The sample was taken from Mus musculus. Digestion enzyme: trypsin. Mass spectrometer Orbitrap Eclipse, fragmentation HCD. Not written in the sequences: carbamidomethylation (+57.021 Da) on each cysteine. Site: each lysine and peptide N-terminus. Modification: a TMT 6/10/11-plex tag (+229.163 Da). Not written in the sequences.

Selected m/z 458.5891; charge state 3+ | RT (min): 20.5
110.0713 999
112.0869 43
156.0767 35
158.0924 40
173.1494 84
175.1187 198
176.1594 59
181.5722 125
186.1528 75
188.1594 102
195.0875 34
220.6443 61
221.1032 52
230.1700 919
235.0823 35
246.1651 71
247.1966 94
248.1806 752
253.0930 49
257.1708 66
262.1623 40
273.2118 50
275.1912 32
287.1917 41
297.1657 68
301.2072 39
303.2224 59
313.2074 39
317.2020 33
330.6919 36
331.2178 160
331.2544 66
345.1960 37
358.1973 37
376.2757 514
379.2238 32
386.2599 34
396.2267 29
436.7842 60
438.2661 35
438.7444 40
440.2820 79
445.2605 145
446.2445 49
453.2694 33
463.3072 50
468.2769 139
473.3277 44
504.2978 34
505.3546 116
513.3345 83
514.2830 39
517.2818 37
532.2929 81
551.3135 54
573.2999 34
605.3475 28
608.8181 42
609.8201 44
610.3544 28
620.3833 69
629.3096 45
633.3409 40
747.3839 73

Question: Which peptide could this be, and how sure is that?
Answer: TNSTNNHK (confidence 0.99)

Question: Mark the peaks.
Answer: 110.0713 is imm(H), 230.1700 is whole tag, 376.2757 is y1, 331.2178 is b1, 445.2605 is b2, 513.3345 is y2, 532.2929 is b3, 747.3839 is b5, 257.1708 is y2++, 303.2224 is a1, 633.3409 is b4, 514.2830 is b3-H2O, 504.2978 is a3, 605.3475 is a4, 610.3544 is y3-NH3